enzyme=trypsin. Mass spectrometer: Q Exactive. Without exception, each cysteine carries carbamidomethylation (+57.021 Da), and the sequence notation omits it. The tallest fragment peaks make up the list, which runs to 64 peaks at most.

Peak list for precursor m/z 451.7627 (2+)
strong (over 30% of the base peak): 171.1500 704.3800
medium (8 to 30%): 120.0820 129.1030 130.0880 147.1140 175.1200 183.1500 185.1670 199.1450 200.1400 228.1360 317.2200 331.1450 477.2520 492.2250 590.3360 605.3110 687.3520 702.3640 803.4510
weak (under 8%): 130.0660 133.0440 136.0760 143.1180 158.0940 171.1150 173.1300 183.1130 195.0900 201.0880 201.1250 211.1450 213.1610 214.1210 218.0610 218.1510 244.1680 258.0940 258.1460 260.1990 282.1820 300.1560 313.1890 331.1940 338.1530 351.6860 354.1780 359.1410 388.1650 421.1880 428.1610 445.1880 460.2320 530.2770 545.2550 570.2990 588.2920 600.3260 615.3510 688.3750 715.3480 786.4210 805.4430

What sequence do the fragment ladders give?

Precursor at m/z 451.7627 and 2+, hence neutral mass 901.511 Da.

y series read C-terminus first; origin at water plus a proton (19.018):
y1 147.1140: +128.0962 = K
y2 260.1990: +113.0850 = L/I
y3 317.2200: +57.0210 = G
y4 477.2520: +160.0320 = C(+57.02)
y5 590.3360: +113.0840 = L/I
y6 704.3800: +114.0440 = N
y7 803.4510: +99.0710 = V
From the final y ion to the full peptide (MH+): 99.07 = V

The b series is read from the N-terminus and starts from a proton (1.007):
b2 199.1450: +198.1377 = a gap consistent with V + V
b3 313.1890: +114.0440 = N

matched_peptide = VVNLCGLK; calculated_mass = 901.506 Da. The steps do not tell L from I, so the letters chosen there are not shown by the ladders.

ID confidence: 99%
Marked peaks: y_1 = 147.1140; y_2 = 260.1990; y_3 = 317.2200; y_4 = 477.2520; y_5 = 590.3360; y_6 = 704.3800; y_7 = 803.4510; b_2 = 199.1450; b_3 = 313.1890; y_1-18 = 129.1030; y_1-17 = 130.0880; y_6-17 = 687.3520; y_7-17 = 786.4210; a_2 = 171.1500; internal GL-28 = 143.1180; internal GL = 171.1150; internal NL-28 = 200.1400; internal VN = 214.1210; internal CG = 218.0610; internal NL = 228.1360; internal LCG = 331.1450; internal NLC = 388.1650; internal NLCG = 445.1880; immonium C(cam) = 133.0440